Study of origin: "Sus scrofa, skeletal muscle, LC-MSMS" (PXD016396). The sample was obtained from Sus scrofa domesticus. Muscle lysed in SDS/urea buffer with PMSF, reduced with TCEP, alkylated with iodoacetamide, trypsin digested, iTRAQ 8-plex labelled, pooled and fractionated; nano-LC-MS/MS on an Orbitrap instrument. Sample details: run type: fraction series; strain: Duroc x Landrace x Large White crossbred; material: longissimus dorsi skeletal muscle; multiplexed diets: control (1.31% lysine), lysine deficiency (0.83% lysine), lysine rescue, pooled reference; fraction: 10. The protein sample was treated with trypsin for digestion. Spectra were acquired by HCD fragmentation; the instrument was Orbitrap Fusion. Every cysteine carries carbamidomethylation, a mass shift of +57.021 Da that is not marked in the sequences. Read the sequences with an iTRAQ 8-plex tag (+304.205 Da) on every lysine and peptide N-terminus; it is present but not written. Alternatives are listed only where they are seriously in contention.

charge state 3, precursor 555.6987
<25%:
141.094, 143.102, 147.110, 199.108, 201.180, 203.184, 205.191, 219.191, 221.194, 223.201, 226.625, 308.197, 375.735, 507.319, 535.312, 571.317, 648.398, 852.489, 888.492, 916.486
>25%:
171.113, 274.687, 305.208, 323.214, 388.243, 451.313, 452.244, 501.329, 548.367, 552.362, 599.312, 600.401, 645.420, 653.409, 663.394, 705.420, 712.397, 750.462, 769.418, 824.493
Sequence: PVVPPLIPPK, probability 98%
Modifications: only the fixed ones | Calculated mass: 1664.0850 Da | Explained intensity: 28% | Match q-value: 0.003 | Observed mass: 1664.074 Da | Residues the ladder does not order: P1-V2, P4-I7
Fragment matches: y1 = 451.313, y2 = 548.367, y2(2+) = 274.687, y3 = 645.420, y3(2+) = 323.214, b2 = 501.329, b3 = 600.401, int PPL = 308.197, tag ion = 305.208